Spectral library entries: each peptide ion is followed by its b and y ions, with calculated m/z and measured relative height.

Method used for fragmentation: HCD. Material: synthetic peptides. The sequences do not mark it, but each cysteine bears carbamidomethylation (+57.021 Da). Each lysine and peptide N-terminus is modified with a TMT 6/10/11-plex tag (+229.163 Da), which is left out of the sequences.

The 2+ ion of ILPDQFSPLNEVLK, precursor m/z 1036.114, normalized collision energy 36
{343.254, 97} b1
{376.276, 48} y1
{456.338, 100} b2
{489.360, 35} y2
{588.428, 19} y3
{668.418, 42} b4
{717.471, 7} y4
{796.477, 6} b5
{831.514, 15} y5
{943.545, 19} b6
{1030.577, 15} b7
{1041.651, 43} y7
{1128.683, 20} y8
{1275.751, 8} y9
{1403.810, 17} y10
{1615.889, 47} y12
{1728.973, 9} y13

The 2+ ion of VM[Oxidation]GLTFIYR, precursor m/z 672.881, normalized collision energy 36
{175.119, 100} y1
{329.239, 74} b1
{338.182, 16} y2
{435.248, 16} y7 2+
{451.266, 11} y3
{476.274, 11} b2
{533.295, 11} b3
{598.335, 42} y4
{646.380, 16} b4
{699.382, 16} y5
{747.427, 42} b5
{869.488, 68} y7
{894.496, 53} b6
{1007.580, 21} b7
{1016.523, 11} y8
{1170.643, 5} b8

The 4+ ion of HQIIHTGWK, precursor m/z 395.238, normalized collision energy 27
{184.118, 22} b1 2+
{248.147, 19} b2 2+
{281.681, 8} y2 2+
{286.843, 14} b5 3+
{304.690, 14} b3 2+
{310.192, 3} y3 2+
{320.526, 10} b6 3+
{324.194, 3} y6 3+
{339.533, 8} b7 3+
{360.716, 3} y4 2+
{361.232, 7} b4 2+
{367.229, 43} b1
{376.276, 100} y1
{401.559, 7} b8 3+
{429.245, 13} y5 2+
{429.761, 29} b5 2+
{480.285, 5} b6 2+
{485.787, 9} y6 2+
{495.288, 14} b2
{508.796, 13} b7 2+
{542.329, 7} y7 2+
{562.355, 38} y2
{606.359, 4} y8 2+
{608.372, 13} b3
{619.377, 29} y3
{720.424, 10} y4
{721.456, 20} b4
{857.483, 2} y5

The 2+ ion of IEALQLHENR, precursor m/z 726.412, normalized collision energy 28
{175.119, 44} y1
{289.162, 100} y2
{343.254, 69} b1
{418.204, 16} y3
{472.297, 52} b2
{517.813, 11} b7 2+
{543.334, 23} b3
{555.263, 26} y4
{582.335, 26} b8 2+
{639.356, 15} b9 2+
{656.418, 28} b4
{668.347, 23} y5
{784.477, 35} b5
{796.406, 19} y6
{897.561, 36} b6
{909.490, 17} y7
{980.527, 39} y8
{1034.620, 16} b7
{1109.570, 57} y9
{1163.662, 47} b8

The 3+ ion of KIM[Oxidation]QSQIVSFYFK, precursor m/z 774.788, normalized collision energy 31
{350.760, 4} b2 2+
{376.276, 28} y1
{424.277, 6} b3 2+
{488.307, 6} b4 2+
{523.344, 49} y2
{531.823, 13} b5 2+
{587.428, 4} b1
{595.852, 77} b6 2+
{652.394, 85} b7 2+
{686.407, 57} y3
{700.512, 2} b2
{701.928, 70} b8 2+
{745.444, 36} b9 2+
{818.978, 9} b10 2+
{833.476, 36} y4
{900.510, 11} b11 2+
{920.508, 100} y5
{974.044, 4} b12 2+
{1019.576, 64} y6
{1062.638, 2} b5
{1132.660, 21} y7
{1190.697, 4} b6
{1260.719, 6} y8
{1303.781, 4} b7
{1347.751, 4} y9
{1402.849, 2} b8

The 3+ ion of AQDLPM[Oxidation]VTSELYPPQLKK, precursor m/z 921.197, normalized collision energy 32
{301.207, 2} b1
{376.276, 5} y1
{423.812, 1} y3 2+
{429.266, 2} b2
{487.842, 2} y4 2+
{536.368, 6} y5 2+
{544.293, 17} b3
{584.895, 100} y6 2+
{657.377, 29} b4
{666.426, 15} y7 2+
{722.968, 3} y8 2+
{733.534, 3} y2
{787.490, 2} y9 2+
{831.006, 2} y10 2+
{846.618, 2} y3
{881.529, 2} y11 2+
{901.465, 7} b6
{974.676, 2} y4
{1000.534, 6} b7
{1053.108, 2} y14 2+
{1071.729, 11} y5
{1101.581, 3} b8
{1109.650, 2} y15 2+
{1168.782, 43} y6
{1317.656, 2} b10
{1331.845, 5} y7
{1430.740, 2} b11
{1593.803, 3} b12

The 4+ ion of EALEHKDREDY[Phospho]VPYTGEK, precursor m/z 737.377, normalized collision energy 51
{359.213, 95} b1
{376.276, 98} y1
{405.221, 15} b5 2+
{427.912, 5} b7 3+
{430.250, 87} b2
{479.945, 7} b8 3+
{505.318, 24} y2
{522.960, 7} b9 3+
{543.334, 57} b3
{561.302, 100} b10 3+
{562.340, 86} y3
{583.850, 9} b6 2+
{641.364, 25} b7 2+
{663.387, 65} y4
{672.377, 74} b4
{809.435, 15} b5
{826.451, 26} y5
{841.449, 29} b10 2+
{923.504, 21} y6

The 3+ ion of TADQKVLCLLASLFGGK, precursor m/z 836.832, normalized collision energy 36
{319.197, 1} y4 2+
{331.218, 6} b1
{376.276, 11} y1
{402.255, 4} b2
{433.297, 15} y2
{490.319, 54} y3
{501.803, 16} b5 2+
{517.282, 36} b3
{551.337, 29} b6 2+
{607.879, 32} b7 2+
{637.387, 70} y4
{645.341, 3} b4
{687.894, 69} b8 2+
{744.436, 80} b9 2+
{750.471, 25} y5
{800.978, 75} b10 2+
{836.497, 81} b11 2+
{837.503, 100} y6
{880.013, 42} b12 2+
{908.540, 50} y7
{932.578, 3} y13 2+
{936.555, 8} b13 2+
{996.608, 19} y14 2+
{1002.598, 4} b5
{1010.089, 8} b14 2+
{1021.624, 23} y8
{1038.600, 3} b15 2+
{1054.121, 3} y15 2+
{1089.640, 5} y16 2+
{1101.667, 4} b6
{1134.708, 9} y9
{1214.751, 5} b7
{1294.739, 12} y10
{1374.781, 3} b8
{1407.823, 8} y11
{1487.866, 3} b9
{1506.891, 3} y12
{1600.950, 2} b10
{1671.987, 2} b11

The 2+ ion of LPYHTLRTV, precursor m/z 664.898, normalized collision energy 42
{110.071, 79} imm H
{219.134, 7} y2
{343.254, 100} b1
{363.716, 5} y6 2+
{370.718, 32} b4 2+
{375.235, 11} y3
{421.242, 27} b5 2+
{440.307, 10} b2
{477.784, 3} b6 2+
{488.319, 12} y4
{555.835, 7} b7 2+
{589.367, 19} y5
{603.370, 66} b3
{726.426, 22} y6
{740.429, 13} b4
{841.477, 10} b5
{889.489, 10} y7
{954.561, 5} b6
{986.542, 91} y8

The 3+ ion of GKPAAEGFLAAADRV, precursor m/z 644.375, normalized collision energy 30
{118.086, 5} y1
{274.187, 85} y2
{322.728, 48} b2 2+
{406.773, 34} b4 2+
{442.292, 42} b5 2+
{460.251, 12} y4
{506.813, 85} b6 2+
{531.289, 30} y5
{535.324, 34} b7 2+
{602.326, 47} y6
{608.858, 100} b8 2+
{665.400, 97} b9 2+
{700.919, 83} b10 2+
{715.410, 28} y7
{736.437, 47} b11 2+
{771.956, 17} b12 2+
{829.469, 100} b13 2+
{862.478, 7} y8
{919.500, 39} y9
{1048.542, 14} y10
{1119.579, 12} y11
{1287.669, 17} y13

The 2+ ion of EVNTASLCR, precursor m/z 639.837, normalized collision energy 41
{175.119, 95} y1
{335.150, 17} y2
{359.213, 100} b1
{448.234, 10} y3
{458.281, 34} b2
{535.266, 15} y4
{572.324, 55} b3
{606.303, 21} y5
{673.372, 62} b4
{707.350, 18} y6
{744.409, 62} b5
{821.393, 34} y7
{831.441, 77} b6
{920.462, 61} y8
{944.525, 10} b7

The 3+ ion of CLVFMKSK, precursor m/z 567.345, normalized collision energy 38
{376.276, 90} y1
{390.201, 100} b1
{410.786, 22} y3 2+
{463.308, 69} y2
{476.307, 34} y4 2+
{503.285, 71} b2
{549.841, 79} y5 2+
{599.375, 69} y6 2+
{602.353, 73} b3
{619.364, 25} b6 2+
{655.917, 68} y7 2+
{749.422, 48} b4
{820.566, 18} y3
{880.462, 19} b5
{951.606, 20} y4
{1098.675, 24} y5